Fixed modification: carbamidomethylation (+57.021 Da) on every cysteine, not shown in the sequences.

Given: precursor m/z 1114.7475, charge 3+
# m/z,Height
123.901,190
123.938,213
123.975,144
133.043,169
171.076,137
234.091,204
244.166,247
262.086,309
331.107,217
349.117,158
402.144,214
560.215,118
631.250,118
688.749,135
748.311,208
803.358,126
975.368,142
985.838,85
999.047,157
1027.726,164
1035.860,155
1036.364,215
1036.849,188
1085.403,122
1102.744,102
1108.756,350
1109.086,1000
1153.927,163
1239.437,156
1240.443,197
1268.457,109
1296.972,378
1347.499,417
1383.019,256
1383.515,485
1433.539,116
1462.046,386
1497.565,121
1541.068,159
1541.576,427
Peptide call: CTSAGTATGGGDHVTCSCGEHCGCNPCSCPK (high, 99%)
PTMs: only the fixed ones; Calculated monoisotopic mass: 3341.2141 Da; Intensity explained: 83%; Observed mass: 3341.221 Da; Order not fixed by the main ion series: C1-T2, G10-D12, T15-E20, C22-N25, P26-C29, P30-K31
Explained peaks: 244.17 y2 | 748.31 y6 | 1239.44 y10 | 688.75 y11^2+ | 1035.86 y17^2+ | 1085.40 y18^2+ | 1153.93 y19^2+ | 1268.46 y22^2+ | 1296.97 y23^2+ | 1347.50 y24^2+ | 1383.02 y25^2+ | 1433.54 y26^2+ | 1462.05 y27^2+ | 1497.57 y28^2+ | 1541.07 y29^2+ | 1027.73 y29^3+ | 262.09 b2 | 349.12 b3 | 331.11 b3-H2O | 402.14 b4-H2O | 560.22 b6-H2O | 631.25 b7-H2O | 133.04 a1 | 234.09 a2 | 1108.76 prec-H2O^3+ | 1109.09 prec-NH3^3+ | 1036.36 y17^2+ M+1 | 1240.44 y10 M+1 | 1383.52 y25^2+ M+1 | 1541.58 y29^2+ M+1

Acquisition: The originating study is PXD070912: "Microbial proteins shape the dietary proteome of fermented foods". Conditions of this sample: material: tempeh; extract: SDS lysate, S-Trap tryptic peptides. Protease: trypsin. Precursors were fragmented using HCD; instrument: Orbitrap Exploris 480.